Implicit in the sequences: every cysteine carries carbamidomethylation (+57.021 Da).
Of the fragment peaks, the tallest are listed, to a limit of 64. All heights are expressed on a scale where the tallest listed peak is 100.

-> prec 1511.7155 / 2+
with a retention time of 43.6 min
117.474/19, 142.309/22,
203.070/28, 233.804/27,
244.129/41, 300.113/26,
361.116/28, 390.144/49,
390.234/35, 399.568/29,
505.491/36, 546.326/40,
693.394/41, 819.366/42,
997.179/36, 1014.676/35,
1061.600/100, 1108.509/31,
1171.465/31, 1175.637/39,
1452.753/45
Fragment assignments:
ion	m/z
y10	1061.600
int AM[+15.9949]GN	390.144
y13	1452.753
b9	819.366
b3	244.129
y6	693.394
y5	546.326
y11	1175.637
y3	390.234
First choice: TAAM[+15.9949]GNASVAAEGM[+15.9949]YLYNNPSALFGVDKK
Posterior probability: 0.90
Modifications: oxidation on M4 and oxidation on M14
Chemical formula: C131H204N34O44S2
Intensity explained: 55%
Bonds covered: 8 of 28
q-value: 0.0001
Neutral mass: 3021.416 Da
Residues whose order the peaks leave open: T1-A3, M4-V9, A10-L16, Y17-N18, P20-L23, G25-V26, D27-K29

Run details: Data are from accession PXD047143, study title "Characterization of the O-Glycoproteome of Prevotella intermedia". The biological material was derived from Prevotella intermedia ATCC 25611 = DSM 20706. Conditions of this sample: strain: ATCC 25611. Proteins were subjected to digestion with trypsin. The peptides were measured on Orbitrap Fusion Lumos.